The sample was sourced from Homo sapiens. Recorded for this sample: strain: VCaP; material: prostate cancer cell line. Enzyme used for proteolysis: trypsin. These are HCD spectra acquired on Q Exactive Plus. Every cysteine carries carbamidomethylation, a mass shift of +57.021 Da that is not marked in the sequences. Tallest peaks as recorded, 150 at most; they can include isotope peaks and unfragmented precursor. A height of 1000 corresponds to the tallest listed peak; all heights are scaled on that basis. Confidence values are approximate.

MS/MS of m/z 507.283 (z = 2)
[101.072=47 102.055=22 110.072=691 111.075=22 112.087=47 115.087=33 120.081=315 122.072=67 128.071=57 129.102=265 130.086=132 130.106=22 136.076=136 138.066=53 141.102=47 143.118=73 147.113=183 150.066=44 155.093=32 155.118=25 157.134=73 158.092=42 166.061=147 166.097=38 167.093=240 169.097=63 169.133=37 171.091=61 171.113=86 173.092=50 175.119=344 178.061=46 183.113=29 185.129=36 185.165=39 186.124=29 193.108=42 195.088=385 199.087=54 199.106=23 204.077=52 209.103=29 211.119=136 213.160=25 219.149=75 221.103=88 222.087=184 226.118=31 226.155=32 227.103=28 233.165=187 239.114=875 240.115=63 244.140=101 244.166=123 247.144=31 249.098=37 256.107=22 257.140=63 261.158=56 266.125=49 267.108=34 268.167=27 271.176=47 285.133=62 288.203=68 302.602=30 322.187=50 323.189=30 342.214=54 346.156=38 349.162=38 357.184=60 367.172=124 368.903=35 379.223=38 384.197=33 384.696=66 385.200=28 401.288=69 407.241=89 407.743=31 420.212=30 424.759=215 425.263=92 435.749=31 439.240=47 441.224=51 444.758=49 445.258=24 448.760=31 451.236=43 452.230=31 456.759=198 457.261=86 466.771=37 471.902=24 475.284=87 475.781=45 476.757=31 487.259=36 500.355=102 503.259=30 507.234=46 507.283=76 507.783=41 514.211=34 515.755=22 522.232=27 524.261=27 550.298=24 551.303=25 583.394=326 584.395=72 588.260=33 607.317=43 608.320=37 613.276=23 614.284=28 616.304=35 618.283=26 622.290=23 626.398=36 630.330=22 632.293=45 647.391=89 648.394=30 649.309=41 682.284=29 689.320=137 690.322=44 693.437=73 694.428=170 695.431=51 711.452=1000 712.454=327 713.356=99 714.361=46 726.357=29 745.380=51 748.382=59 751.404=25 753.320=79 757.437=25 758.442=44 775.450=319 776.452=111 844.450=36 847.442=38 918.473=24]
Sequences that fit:
- THQM(+15.99)VLLR (99%)
Molecular formula: C43H76N14O12S; Calculated monoisotopic mass: 1012.5488 Da; Explained intensity: 47%; Bonds covered: 7 of 7; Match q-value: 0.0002; Protein: Nuclear pore complex protein Nup107 (NUP107, P57740); Position in protein: 843-850; Species: Homo sapiens; Precursor neutral mass: 1012.551 Da
Explained peaks:
Imm-Q: 101.072
Imm-H: 110.072
Imm-H iso1: 111.075
Imm-R-NH3: 112.087
y1-NH3: 158.092
y1: 175.119
a2: 211.119
b2-H2O: 221.103
b2: 239.114
b2 iso1: 240.115
b4-NH3^2+: 249.098
y2-NH3: 271.176
y2: 288.203
b3-H2O: 349.162
b3: 367.172
y3: 401.288
y7-CH4SO^2+: 424.759
y7-CH4SO^2+ iso1: 425.263
y7^2+: 456.759
y7^2+ iso1: 457.261
parent-CH4SO^2+: 475.284
parent-CH4SO^2+ iso1: 475.781
y4: 500.355
parent^2+: 507.283
parent^2+ iso1: 507.783
b4: 514.211
y5-CH4SO: 583.394
y5-CH4SO iso1: 584.395
b5: 613.276
y5: 647.391
y5 iso1: 648.394
y6-CH4SO: 711.452
y6-CH4SO iso1: 712.454
b6: 726.357
y6: 775.450
y6 iso1: 776.452